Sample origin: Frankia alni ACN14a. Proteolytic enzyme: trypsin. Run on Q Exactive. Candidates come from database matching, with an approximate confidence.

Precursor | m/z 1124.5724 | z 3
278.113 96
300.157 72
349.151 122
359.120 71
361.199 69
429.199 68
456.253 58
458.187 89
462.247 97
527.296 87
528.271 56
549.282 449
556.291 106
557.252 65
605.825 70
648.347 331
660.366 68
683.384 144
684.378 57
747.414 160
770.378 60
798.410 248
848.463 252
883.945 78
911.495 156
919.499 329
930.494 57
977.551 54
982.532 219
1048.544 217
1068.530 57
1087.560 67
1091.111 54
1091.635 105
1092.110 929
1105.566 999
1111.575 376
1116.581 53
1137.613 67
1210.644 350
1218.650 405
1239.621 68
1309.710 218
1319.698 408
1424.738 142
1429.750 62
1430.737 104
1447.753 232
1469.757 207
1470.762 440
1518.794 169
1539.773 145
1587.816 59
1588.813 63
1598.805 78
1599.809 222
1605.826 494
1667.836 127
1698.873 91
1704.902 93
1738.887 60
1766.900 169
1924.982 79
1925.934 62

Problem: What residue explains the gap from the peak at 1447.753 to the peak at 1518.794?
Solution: Between the peaks lies a gap of 71.041, matching alanine (A), for which the residue mass is 71.037.

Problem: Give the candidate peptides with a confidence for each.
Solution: {"LRDAAGVDLAEVVDDQVSAQTLGEATVVSTWR": 0.99}

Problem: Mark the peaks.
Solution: 1105.566: y10, 1605.826: y15, 549.282: y4, 1319.698: y12, 1218.650: y11, 1111.575: b11, 1210.644: b12, 648.347: y5, 919.499: y8, 848.463: y7, 798.410: b8, 1447.753: y13, 982.532: b10, 1309.710: b13, 1048.544: y9, 1766.900: b17, 1518.794: y14, 747.414: y6, 911.495: b9, 1539.773: b15, 683.384: b7, 1424.738: b14, 1667.836: b16, 556.291: b11(2+), 1430.737: y13-NH3, 462.247: y3, 1704.902: y16, 458.187: VDDQ internal, 527.296: b5, 883.945: b17(2+), 300.157: DLA internal, 359.120: DDQ internal, 605.825: b12(2+), 361.199: y2, 429.199: DLAE internal, 1087.560: y10-H2O, 1588.813: y15-NH3, 1429.750: y13-H2O, 1587.816: y15-H2O, 456.253: b4, 1068.530: b21-H2O(2+)